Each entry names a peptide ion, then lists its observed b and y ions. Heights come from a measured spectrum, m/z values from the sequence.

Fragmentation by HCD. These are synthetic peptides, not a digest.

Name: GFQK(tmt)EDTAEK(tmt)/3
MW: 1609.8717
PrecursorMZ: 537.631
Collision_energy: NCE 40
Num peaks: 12
205.097 220 b2
376.276 999 y1
505.318 869 y2
576.355 649 y3
639.869 270 y7^2
677.403 470 y4
690.414 60 b4
703.898 50 y8^2
792.430 260 y5
819.456 60 b5
921.473 150 y6
934.483 60 b6

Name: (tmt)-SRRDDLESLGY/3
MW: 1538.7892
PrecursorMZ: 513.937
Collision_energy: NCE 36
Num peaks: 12
182.081 999 y1
239.103 487 y2
315.206 158 b3^2
372.719 158 b4^2
430.233 840 b5^2
473.303 37 b2
486.775 122 b6^2
551.296 779 b7^2
594.812 792 b8^2
651.354 207 b9^2
679.865 414 b10^2
1101.585 12 b7

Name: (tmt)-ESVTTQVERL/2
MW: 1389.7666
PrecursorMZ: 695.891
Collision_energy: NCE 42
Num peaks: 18
132.102 100 y1
288.203 809 y2
359.213 919 b1
417.246 230 y3
446.245 739 b2
516.314 110 y4
545.313 999 b3
630.343 340 b9^2
644.373 90 y5
646.361 979 b4
745.420 160 y6
747.409 559 b5
846.468 250 y7
875.467 969 b6
945.536 130 y8
974.536 190 b7
1032.568 500 y9
1103.578 290 b8

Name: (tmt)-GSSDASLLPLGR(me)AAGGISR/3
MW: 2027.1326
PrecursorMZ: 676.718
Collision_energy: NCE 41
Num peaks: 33
175.119 659 y1
262.151 80 y2
287.192 110 b1
374.224 100 b2
375.235 20 y3
429.749 40 y9^2
432.257 40 y4
461.256 60 b3
486.291 10 y10^2
489.278 100 y5
534.817 150 y11^2
560.315 170 y6
576.283 619 b4
591.359 70 y12^2
631.352 310 y7
647.320 340 b5
647.901 40 y13^2
691.417 50 y14^2
699.401 20 b12^2
726.936 430 y15^2
734.352 999 b6
770.438 20 b14^2
784.449 90 y16^2
798.949 20 b15^2
827.460 170 b16^2
827.965 90 y17^2
847.436 519 b7
858.490 10 y9
871.481 40 y18^2
884.002 20 b17^2
927.518 120 b18^2
960.520 220 b8
1068.627 30 y11

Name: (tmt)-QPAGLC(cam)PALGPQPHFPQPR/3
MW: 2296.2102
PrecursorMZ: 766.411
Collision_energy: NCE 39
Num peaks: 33
120.081 20 imm(F)
175.119 90 y1
272.172 210 y2
358.229 979 b1
391.209 150 y6^2
400.230 20 y3
439.735 250 y7^2
455.282 50 b2
497.283 879 y4
503.764 10 y8^2
526.319 280 b3
552.291 60 y9^2
580.802 120 y10^2
583.340 859 b4
637.344 60 y11^2
644.352 460 y5
696.424 999 b5
721.389 50 y13^2
781.410 170 y6
827.440 40 b14^2
856.455 849 b6
878.463 969 y7
953.508 20 b7
1006.522 70 y8
1024.545 270 b8
1103.574 280 y9
1137.629 80 b9
1160.596 490 y10
1194.650 90 b10
1273.680 150 y11
1344.717 40 y12
1419.762 20 b12
1441.770 130 y13

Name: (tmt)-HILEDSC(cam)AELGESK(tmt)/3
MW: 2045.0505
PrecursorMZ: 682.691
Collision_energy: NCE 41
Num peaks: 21
240.660 70 b2^2
297.202 220 b3^2
361.724 320 b4^2
367.229 809 b1
376.276 679 y1
419.237 689 b5^2
462.753 180 b6^2
463.308 579 y2
480.313 869 b2
542.768 30 b7^2
592.350 270 y3
593.397 480 b3
649.372 999 y4
722.440 290 b4
762.456 240 y5
837.467 360 b5
891.498 90 y6
924.499 200 b6
1084.529 80 b7
1155.567 60 b8
1284.609 50 b9

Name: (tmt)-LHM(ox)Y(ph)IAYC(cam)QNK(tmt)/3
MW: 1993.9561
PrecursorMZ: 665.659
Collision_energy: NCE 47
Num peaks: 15
240.660 549 b2^2
314.178 909 b3^2
343.254 460 b1
376.276 300 y1
435.693 709 b4^2
480.313 999 b2
490.319 320 y2
492.235 30 b5^2
527.753 10 b6^2
618.377 150 y3
627.349 110 b3
778.408 120 y4
870.378 40 b4
941.471 30 y5
1012.508 20 y6

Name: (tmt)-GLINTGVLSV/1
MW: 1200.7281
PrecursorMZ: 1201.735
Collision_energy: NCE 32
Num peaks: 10
205.118 20 y2
287.192 160 b1
400.276 649 b2
513.360 639 b3
627.403 599 b4
728.450 380 b5
785.472 769 b6
884.540 999 b7
997.624 559 b8
1084.656 270 b9

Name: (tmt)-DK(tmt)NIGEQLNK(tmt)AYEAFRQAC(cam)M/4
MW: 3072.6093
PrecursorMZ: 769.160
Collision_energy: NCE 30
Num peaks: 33
150.058 119 y1
310.089 339 y2
345.197 457 b1
351.731 169 b2^2
408.753 440 b3^2
465.295 813 b4^2
493.805 271 b5^2
509.185 51 y4
558.327 694 b6^2
610.035 694 b10^3
622.356 610 b7^2
633.714 796 b11^3
665.286 119 y5
678.898 339 b8^2
688.068 542 b12^3
731.082 999 b13^3
735.919 220 b9^2
754.761 525 b14^3
802.400 152 y11^2
803.784 152 b15^3
812.354 85 y6
855.818 135 b16^3
859.421 271 y12^2
883.391 220 y7
898.504 68 b17^3
910.480 372 y19^3
915.963 186 y13^2
979.993 271 y14^2
1012.434 152 y8
1044.514 85 y15^2
1073.025 457 y16^2
1175.497 169 y9
1246.534 102 y10

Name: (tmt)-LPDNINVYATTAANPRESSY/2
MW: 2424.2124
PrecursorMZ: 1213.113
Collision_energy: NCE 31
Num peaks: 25
343.254 999 b1
440.307 10 b2
555.334 470 b3
669.377 90 b4
738.342 140 y6
782.461 90 b5
852.385 40 y7
896.504 70 b6
923.422 30 y8
971.023 20 b16^2
994.459 40 y9
995.572 80 b7
1035.545 30 b17^2
1041.990 50 y19^2
1095.506 40 y10
1122.577 20 b19^2
1158.636 40 b8
1196.554 60 y11
1229.673 30 b9
1267.591 60 y12
1330.720 10 b10
1430.655 60 y13
1529.723 10 y14
1643.766 20 y15
1870.893 10 y17

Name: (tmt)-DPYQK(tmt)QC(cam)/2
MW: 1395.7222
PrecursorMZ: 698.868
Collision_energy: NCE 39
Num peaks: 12
179.048 220 y1
307.107 20 y2
345.197 999 b1
442.250 40 b2
545.818 80 b5^2
605.313 60 b3
609.848 40 b6^2
664.365 120 y3
733.372 120 b4
792.424 70 y4
955.487 30 y5
1052.540 290 y6